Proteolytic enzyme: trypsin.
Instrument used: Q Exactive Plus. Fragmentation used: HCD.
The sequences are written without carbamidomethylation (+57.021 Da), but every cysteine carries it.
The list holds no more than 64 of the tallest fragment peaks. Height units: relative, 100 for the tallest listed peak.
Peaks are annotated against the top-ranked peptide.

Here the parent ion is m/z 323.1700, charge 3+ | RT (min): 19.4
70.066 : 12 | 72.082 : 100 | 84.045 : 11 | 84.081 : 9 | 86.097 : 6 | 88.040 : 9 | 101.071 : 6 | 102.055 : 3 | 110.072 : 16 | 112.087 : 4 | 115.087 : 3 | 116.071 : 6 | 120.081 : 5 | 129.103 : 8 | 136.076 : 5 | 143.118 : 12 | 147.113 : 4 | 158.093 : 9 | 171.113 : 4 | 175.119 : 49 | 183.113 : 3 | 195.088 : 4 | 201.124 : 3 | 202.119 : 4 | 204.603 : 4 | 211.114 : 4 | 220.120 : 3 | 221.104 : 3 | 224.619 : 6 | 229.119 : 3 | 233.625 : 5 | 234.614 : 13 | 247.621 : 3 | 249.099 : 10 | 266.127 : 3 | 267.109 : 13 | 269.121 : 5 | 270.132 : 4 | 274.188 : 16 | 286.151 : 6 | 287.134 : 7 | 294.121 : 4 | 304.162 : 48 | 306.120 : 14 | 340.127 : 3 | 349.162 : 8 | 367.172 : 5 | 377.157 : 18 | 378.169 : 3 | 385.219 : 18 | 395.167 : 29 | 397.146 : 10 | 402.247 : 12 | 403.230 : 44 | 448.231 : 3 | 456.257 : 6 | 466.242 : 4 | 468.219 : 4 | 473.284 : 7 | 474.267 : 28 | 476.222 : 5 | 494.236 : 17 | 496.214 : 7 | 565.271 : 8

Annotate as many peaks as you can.
175.119	y1 +R
304.162	y2 +E
403.230	y3 +V
202.119	y3^2
474.267	y4 +A
267.109	b2 +EH
395.167	b4 +GA
494.236	b5 +V
247.621	b5^2
565.271	b6 +A
158.093	y1-NH3
286.151	y2-H2O
287.134	y2-NH3
385.219	y3-H2O
456.257	y4-H2O
249.099	b2-H2O
306.120	b3-H2O
377.157	b4-H2O
476.222	b5-H2O
102.055	a1
367.172	a4
466.242	a5
143.118	internal AV-CO
171.113	internal AV
195.088	internal HG
201.124	internal VE-CO
229.119	internal VE
266.127	internal HGA
72.082	immonium V
84.045	immonium E-H2O
110.072	immonium H
112.087	immonium R-NH3

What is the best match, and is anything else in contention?
EHGAVAVER
Match confidence: very high
Another precursor seems to contribute: DSHGVAQVR (3+), giving y2 274.188, b3 340.127, b4 397.146, y3 402.247, y4 473.284, b5 496.214